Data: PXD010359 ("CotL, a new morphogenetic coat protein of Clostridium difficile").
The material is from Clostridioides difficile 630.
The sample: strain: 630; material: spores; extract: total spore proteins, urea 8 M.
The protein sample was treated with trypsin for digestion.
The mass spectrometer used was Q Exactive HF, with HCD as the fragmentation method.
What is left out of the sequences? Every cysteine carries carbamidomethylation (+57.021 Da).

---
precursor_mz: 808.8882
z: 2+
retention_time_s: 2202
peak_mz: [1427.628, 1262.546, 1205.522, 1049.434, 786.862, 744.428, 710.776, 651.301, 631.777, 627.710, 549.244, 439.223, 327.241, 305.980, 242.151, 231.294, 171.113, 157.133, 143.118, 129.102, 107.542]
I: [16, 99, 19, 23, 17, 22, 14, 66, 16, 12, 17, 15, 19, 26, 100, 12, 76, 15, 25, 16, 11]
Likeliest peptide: VAAIGGVCTHPDYEK (99%)
Mods: only the fixed ones
Calculated mass: 1615.7664 Da
Intensity explained: 71%
Backbone bonds with an ion: 7 of 14
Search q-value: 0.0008
Peak labels: 129.102 is y1-H2O, 143.118 is a2, 171.113 is b2, 242.151 is b3, 439.223 is y3, 631.777 is y11^2+, 651.301 is y5, 1049.434 is y8, 1205.522 is y10, 1262.546 is y11